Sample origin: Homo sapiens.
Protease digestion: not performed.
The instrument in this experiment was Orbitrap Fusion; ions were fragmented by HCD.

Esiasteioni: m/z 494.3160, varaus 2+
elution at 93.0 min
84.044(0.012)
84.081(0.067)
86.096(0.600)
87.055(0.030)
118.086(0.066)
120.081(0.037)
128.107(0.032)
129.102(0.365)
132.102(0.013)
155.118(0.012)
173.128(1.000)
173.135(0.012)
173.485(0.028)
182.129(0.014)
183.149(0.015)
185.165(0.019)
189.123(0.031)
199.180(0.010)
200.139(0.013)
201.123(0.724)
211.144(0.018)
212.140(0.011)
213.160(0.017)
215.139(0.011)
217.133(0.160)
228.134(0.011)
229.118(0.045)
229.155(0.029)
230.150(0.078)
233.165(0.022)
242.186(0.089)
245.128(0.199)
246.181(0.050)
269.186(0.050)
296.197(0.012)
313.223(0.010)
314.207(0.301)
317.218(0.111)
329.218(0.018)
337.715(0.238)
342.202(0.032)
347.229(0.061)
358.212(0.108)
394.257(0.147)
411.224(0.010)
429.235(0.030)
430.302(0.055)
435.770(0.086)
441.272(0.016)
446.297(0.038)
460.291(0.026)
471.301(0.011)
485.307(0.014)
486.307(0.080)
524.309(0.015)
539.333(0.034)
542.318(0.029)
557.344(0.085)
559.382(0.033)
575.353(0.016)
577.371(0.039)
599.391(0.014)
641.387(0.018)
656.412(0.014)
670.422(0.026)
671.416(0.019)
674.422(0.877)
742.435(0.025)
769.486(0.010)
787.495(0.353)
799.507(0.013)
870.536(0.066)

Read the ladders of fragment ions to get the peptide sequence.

From precursor m/z 494.3160 and charge 2+, the neutral mass comes to 986.617 Da.

Stepping through the y ions from the C-terminus, beginning from water plus a proton (19.018):
y1 118.086: +99.068 = V
y2 189.123: +71.037 = A
y3 317.218: +128.095 = K
y4 430.302: +113.084 = L/I
y5 577.371: +147.069 = F
y6 674.422: +97.051 = P
MH+ - last y ion: 313.20 = an unassigned stretch

b series from the N-terminal end, starting value H+ (1.007):
b2 201.123: +200.116 = a gap that fits L/I + S, or T + V (order open)
b3 314.207: +113.084 = L/I
b ion 671.416: +357.209 = an unassigned stretch
b ion 799.507: +128.091 = K
b ion 870.536: +71.029 = A
MH+ minus water minus the last b ion: 99.08 = V

So far the sequence reads <gap 200.116>LPFLKAV, with masses in place of the unread parts. Each L may be isoleucine.

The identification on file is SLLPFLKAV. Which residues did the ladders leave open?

200.116: SL, 200.116 by calculation
Whole peptide: calculated 986.616 Da, measured 986.617.

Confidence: almost certain, 99%
Fragment assignments:
| m/z | ion |
|---|---|
| 84.081 | imm K-NH3 |
| 86.096 | imm L/I |
| 118.086 | y1 |
| 120.081 | imm F |
| 173.128 | a2 |
| 183.149 | int LP-CO |
| 189.123 | y2 |
| 200.139 | int KA |
| 201.123 | b2 |
| 211.144 | int LP |
| 217.133 | int PF-CO |
| 242.186 | int LK |
| 245.128 | int PF |
| 296.197 | b3-H2O |
| 313.223 | int LKA |
| 314.207 | b3 |
| 317.218 | y3 |
| 337.715 | y6++ |
| 358.212 | int LPF |
| 394.257 | y7++ |
| 430.302 | y4 |
| 460.291 | int FLKA |
| 485.307 | precursor-H2O++ |
| 486.307 | int PFLK |
| 557.344 | int PFLKA |
| 577.371 | y5 |
| 671.416 | b6 |
| 674.422 | y6 |
| 799.507 | b7 |
| 870.536 | b8 |
Likely co-fragmented peptide: SILDIVTKV, charge 2, m/z 494.31; its peaks: y2 246.181, y3 347.229, b4 429.235, y4 446.297, b5 542.318, y5 559.382, b6 641.387, b7 742.435, y7 787.495